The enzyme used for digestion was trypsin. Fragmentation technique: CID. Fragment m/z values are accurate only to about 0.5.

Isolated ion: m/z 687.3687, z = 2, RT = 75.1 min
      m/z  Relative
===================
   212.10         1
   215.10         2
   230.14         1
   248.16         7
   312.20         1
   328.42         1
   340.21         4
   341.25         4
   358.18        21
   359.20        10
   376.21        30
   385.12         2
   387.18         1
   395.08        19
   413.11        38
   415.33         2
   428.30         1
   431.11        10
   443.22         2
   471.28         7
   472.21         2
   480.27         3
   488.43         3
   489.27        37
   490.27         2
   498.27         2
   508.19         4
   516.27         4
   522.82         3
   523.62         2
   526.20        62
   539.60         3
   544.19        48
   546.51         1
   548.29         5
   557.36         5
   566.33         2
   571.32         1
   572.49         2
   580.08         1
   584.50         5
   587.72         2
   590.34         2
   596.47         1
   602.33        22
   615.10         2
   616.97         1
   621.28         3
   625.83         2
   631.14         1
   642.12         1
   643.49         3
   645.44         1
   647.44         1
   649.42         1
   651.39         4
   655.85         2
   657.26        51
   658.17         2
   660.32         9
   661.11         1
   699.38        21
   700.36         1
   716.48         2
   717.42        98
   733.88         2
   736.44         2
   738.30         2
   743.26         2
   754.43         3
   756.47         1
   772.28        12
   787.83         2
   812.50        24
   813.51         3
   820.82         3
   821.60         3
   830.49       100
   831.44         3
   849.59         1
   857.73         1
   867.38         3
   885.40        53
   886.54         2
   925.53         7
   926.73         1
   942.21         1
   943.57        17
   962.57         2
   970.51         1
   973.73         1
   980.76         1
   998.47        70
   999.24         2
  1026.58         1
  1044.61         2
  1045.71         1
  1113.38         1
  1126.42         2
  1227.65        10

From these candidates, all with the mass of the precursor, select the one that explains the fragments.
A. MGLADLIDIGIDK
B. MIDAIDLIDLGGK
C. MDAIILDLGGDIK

C

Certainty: 99%
Assigned peaks: 489.27 y5 | 602.33 y6 | 717.42 y7 | 830.49 y8 | 943.57 y9 | 431.11 b4 | 544.19 b5 | 657.26 b6 | 772.28 b7 | 885.40 b8 | 1227.65 b12 | 358.18 y3-NH3 | 471.28 y5-H2O | 699.38 y7-H2O | 812.50 y8-H2O | 925.53 y9-H2O | 413.11 b4-H2O | 526.20 b5-H2O | 754.43 b7-H2O | 867.38 b8-H2O | 516.27 a5 | 490.27 y5 iso1 | 658.17 b6 iso1 | 831.44 y8 iso1 | 886.54 b8 iso1 | 926.73 y9-H2O iso1